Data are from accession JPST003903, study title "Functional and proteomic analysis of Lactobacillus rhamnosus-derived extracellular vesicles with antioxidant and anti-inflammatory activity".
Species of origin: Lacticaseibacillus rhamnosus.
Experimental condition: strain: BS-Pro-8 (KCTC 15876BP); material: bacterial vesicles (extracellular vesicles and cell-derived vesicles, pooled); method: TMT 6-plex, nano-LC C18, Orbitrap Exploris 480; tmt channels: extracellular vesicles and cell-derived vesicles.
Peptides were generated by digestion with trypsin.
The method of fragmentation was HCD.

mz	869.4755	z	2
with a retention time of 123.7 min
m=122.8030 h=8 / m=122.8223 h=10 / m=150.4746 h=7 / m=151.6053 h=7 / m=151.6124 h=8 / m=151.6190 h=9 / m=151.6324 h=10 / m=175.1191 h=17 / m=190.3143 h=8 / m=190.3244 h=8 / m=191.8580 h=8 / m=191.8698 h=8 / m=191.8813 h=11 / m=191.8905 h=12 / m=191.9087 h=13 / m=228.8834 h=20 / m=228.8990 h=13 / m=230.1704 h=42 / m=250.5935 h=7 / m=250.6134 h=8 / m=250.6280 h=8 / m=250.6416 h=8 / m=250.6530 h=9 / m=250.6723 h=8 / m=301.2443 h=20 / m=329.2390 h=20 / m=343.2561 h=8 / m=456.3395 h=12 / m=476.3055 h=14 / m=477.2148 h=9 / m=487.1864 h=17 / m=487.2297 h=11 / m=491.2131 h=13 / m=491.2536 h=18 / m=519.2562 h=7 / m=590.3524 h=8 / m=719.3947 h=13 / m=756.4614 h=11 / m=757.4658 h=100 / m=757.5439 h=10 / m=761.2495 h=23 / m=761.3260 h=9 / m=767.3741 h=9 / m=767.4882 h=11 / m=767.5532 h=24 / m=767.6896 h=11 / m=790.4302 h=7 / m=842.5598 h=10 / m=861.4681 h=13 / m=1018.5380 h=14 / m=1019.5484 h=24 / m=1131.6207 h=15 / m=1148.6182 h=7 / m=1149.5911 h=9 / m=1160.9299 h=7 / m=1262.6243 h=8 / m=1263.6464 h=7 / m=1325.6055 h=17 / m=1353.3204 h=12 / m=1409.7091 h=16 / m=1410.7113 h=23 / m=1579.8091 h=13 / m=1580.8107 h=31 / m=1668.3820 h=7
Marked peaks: y1 +R (175.1191) | y9 (1019.5484) | y11 +NE (1262.6243) | y12 +F (1409.7091) | b1 +(+229.16)-V (329.2390) | b2 +F (476.3055) | b3 +N (590.3524) | b4 +E (719.3947) | b5 +A (790.4302) | b7 +VE (1018.5380) | b8 +L (1131.6207) | y4-NH3 (519.2562) | a1 (301.2443) | tag ion (230.1704) | y12 isotope (1410.7113)
Putative peptide: (+229.16)-VFNEAVELAPYTR (0.99)
Modified residues: a TMT 6/10/11-plex tag on the N-terminus; Molecular formula: C77[13C]4H125N18[15N]O23; Bond coverage: 8 of 12; Neutral mass: 1736.936 Da; Stretches of unproven order: V6-E7, A9-T12